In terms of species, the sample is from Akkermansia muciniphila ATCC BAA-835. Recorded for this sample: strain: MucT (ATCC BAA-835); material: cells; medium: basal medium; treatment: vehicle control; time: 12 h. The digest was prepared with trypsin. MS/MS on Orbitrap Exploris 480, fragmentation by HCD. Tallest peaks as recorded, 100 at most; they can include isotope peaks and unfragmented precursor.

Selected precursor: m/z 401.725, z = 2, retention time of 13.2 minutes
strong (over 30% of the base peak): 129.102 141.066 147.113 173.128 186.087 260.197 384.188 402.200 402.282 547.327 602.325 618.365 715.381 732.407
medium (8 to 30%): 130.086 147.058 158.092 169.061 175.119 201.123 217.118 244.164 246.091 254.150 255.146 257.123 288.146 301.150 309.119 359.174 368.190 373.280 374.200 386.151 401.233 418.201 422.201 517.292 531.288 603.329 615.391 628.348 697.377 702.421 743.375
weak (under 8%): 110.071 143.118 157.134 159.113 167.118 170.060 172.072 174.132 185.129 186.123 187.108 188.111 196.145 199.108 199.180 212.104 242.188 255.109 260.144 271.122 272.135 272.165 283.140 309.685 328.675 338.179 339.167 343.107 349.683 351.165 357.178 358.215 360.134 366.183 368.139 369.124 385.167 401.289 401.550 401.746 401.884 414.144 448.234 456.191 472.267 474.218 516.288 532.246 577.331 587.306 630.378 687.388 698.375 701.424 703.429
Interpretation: SLAINER
Confidence in the match: confident
Formula: C33H59N11O12; Explained intensity: 22%; Cleavages seen: 4 of 6; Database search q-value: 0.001; Protein match: ATP-dependent zinc metalloprotease FtsH (ftsH, B2UMY1); Observed mass: 801.435 Da
Ion assignments:
mz,ion
158.092,y1-NH3
173.128,a2
174.132,a2 iso1
175.119,y1
201.123,b2
244.164,a3
254.150,b3-H2O
339.167,INE-H2O internal
357.178,INE internal
418.201,y3
531.288,y4
602.325,y5
603.329,y5 iso1